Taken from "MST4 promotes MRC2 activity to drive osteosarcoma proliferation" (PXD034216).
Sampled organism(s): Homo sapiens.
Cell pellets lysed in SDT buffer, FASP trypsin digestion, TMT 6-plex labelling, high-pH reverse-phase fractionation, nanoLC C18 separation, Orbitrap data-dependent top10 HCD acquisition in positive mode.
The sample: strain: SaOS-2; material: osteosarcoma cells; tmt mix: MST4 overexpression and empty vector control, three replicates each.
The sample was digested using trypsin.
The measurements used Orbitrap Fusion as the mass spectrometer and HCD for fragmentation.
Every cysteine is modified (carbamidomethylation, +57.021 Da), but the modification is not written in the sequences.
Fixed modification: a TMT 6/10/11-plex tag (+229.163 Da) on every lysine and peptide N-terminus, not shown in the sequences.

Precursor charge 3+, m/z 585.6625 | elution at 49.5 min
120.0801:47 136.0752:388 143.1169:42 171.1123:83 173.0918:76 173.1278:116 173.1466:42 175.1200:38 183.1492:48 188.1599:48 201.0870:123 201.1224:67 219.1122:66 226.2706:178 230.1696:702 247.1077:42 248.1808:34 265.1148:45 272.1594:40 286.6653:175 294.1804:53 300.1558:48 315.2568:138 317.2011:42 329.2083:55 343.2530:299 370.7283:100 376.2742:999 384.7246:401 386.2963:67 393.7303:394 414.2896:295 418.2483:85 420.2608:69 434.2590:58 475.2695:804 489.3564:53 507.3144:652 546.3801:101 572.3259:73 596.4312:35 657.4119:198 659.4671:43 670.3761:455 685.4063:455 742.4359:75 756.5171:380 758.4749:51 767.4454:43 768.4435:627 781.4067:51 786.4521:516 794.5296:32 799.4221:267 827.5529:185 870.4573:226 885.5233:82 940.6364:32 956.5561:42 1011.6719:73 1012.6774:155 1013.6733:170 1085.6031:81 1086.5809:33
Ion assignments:
376.2742 y1
507.3144 y2
670.3761 y3
799.4221 y4
870.4573 y5
317.2011 b1
418.2483 b2
475.2695 b3
572.3259 b4
685.4063 b5
786.4521 b6
885.5233 b7
956.5561 b8
1085.6031 b9
781.4067 y4-H2O
768.4435 b6-H2O
657.4119 a5
143.1169 internal VA-CO
171.1123 internal VA
173.0918 internal AE-CO
173.1278 internal TV-CO
201.0870 internal AE
201.1224 internal TV
272.1594 internal TVA
300.1558 internal VAE
136.0752 imm(Y)
230.1696 intact tag
Leading candidate: STGPITVAEYMK (99%)
Modified residues: only the fixed ones
Calculated mass: 1753.9690 Da
Intensity explained: 64%
Source protein: Protein arginine methyltransferase NDUFAF7, mitochondrial (NDUFAF7, Q7L592)
Location: 53-64
Measured neutral mass: 1753.966 Da